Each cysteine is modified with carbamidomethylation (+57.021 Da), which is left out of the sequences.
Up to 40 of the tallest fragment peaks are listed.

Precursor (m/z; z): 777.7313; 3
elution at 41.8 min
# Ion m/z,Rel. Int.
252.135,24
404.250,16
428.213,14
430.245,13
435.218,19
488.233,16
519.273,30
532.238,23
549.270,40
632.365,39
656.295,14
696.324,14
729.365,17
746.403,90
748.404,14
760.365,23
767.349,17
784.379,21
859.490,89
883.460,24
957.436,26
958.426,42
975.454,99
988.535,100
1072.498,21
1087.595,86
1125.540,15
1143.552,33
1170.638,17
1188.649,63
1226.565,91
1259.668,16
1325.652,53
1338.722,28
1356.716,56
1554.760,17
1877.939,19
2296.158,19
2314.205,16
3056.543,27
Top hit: IGTYNPNTNPATVELNLDSAVK
Confidence: 99%
Mass error: -1.4 ppm
From protein: Small ribosomal subunit protein bS16 (rpsP, A5FKD9)
Location: 37-58
Organism: Flavobacterium johnsoniae
Ion assignments: 404.250 -> y(4), 430.245 -> y(8)++, 435.218 -> b(4), 519.273 -> y(5), 532.238 -> b(5)-NH3, 549.270 -> b(5), 632.365 -> y(6), 729.365 -> y(7)-NH3, 746.403 -> y(7), 760.365 -> b(7), 859.490 -> y(8), 883.460 -> y(17)-NH3++, 957.436 -> b(9)-H2O, 958.426 -> b(9)-NH3, 975.454 -> b(9), 988.535 -> y(9), 1072.498 -> b(10), 1087.595 -> y(10), 1125.540 -> b(11)-H2O, 1143.552 -> b(11), 1170.638 -> y(11)-H2O, 1188.649 -> y(11), 1226.565 -> b(12)-H2O, 1259.668 -> y(12), 1325.652 -> b(13)-H2O, 1338.722 -> y(13)-H2O, 1356.716 -> y(13)

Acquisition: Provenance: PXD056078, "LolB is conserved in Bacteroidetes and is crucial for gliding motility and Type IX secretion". Sampled organism(s): Flavobacterium johnsoniae. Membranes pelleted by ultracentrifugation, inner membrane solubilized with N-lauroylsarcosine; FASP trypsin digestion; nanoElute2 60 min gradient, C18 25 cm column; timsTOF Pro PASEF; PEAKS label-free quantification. Protein cleavage by trypsin. Note that the instrument was timsTOF Pro.